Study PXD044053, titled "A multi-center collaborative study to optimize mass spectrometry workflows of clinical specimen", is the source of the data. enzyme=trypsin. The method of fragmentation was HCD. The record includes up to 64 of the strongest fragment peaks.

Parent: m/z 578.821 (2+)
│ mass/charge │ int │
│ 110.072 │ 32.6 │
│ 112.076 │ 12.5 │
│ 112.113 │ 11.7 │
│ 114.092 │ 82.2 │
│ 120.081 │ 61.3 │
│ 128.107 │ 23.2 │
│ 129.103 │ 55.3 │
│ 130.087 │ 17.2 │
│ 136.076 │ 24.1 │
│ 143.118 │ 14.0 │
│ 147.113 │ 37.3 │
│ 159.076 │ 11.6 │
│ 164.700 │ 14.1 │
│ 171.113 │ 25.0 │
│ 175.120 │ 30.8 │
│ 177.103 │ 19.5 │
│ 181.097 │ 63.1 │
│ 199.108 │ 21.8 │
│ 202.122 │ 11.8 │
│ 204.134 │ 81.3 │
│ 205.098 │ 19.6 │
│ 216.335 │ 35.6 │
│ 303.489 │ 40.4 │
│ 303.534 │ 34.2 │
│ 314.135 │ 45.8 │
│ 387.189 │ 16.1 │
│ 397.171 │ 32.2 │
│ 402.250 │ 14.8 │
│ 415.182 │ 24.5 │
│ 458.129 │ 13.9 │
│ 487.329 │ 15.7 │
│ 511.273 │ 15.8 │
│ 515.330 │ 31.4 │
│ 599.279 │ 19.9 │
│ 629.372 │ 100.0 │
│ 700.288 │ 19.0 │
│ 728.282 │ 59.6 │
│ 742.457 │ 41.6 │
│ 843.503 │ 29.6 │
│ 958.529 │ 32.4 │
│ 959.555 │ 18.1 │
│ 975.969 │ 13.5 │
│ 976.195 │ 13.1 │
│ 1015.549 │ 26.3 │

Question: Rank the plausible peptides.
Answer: (ac)-VGDTLNLNLR (fairly confident, 90%)

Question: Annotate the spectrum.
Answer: 175.120 -> y1, 402.250 -> y3, 515.330 -> y4, 629.372 -> y5, 742.457 -> y6, 843.503 -> y7, 958.529 -> y8, 1015.549 -> y9, 199.108 -> b2, 314.135 -> b3, 415.182 -> b4, 181.097 -> b2-H2O, 397.171 -> b4-H2O, 114.092 -> a1, 171.113 -> a2, 387.189 -> a4

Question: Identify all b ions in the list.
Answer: b2, b3 and b4.